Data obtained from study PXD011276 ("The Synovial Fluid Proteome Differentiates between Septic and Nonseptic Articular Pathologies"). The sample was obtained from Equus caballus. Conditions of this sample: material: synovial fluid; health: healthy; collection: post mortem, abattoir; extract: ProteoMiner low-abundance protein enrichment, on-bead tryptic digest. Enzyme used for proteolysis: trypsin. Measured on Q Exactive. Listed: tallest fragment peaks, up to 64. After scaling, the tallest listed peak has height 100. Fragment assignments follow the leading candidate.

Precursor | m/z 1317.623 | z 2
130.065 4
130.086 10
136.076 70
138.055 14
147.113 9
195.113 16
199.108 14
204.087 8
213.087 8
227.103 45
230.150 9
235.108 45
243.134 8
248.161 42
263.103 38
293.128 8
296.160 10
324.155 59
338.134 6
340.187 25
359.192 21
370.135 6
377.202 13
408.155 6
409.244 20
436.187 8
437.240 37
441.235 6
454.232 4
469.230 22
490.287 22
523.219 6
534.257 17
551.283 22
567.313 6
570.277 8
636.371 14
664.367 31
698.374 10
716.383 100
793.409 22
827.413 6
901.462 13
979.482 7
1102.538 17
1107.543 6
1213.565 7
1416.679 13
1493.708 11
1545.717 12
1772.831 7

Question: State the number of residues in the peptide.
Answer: The peptide is 22 residues long.

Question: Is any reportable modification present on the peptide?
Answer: No reportable modification.

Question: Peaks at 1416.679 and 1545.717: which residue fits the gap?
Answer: It works out to 129.038, which fits glutamate (E) (residue mass 129.043).

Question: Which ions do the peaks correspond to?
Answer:
| m/z | ion |
|---|---|
| 147.113 | y1 +K |
| 248.161 | y2 +T |
| 377.202 | y3 +E |
| 490.287 | y4 +L |
| 716.383 | y6 +PE |
| 901.462 | y8 +GQ |
| 1102.538 | y10 +SN |
| 1416.679 | y12 +WQ |
| 1545.717 | y13 +E |
| 1772.831 | y15 +NI |
| 263.103 | b2 +DF |
| 523.219 | b4 +YP |
| 130.086 | y1-NH3 |
| 230.150 | y2-H2O |
| 359.192 | y3-H2O |
| 698.374 | y6-H2O |
| 827.413 | y7-NH3 |
| 1213.565 | y11-NH3 |
| 408.155 | b3-H2O |
| 235.108 | a2 |
| 195.113 | internal PP |
| 199.108 | internal PE-CO |
| 227.103 | internal PE |
| 243.134 | internal EI |
| 324.155 | internal PPE |
| 340.187 | internal PEI |
| 437.240 | internal PPEI |
| 454.232 | internal PEIN |
| 469.230 | internal PELE |
| 551.283 | internal PPEIN |
| 567.313 | internal PEINI |
| 570.277 | internal PELET |
| 664.367 | internal PPEINI |
| 136.076 | immonium Y |

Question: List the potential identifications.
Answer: DFYPPEINIEWQSNGQPELETK
Conf.: 99%

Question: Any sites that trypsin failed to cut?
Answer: No site was missed.

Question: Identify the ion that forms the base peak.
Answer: What appears at m/z 716.383 is y6, namely the last 6 residues (PELETK), charge 1+.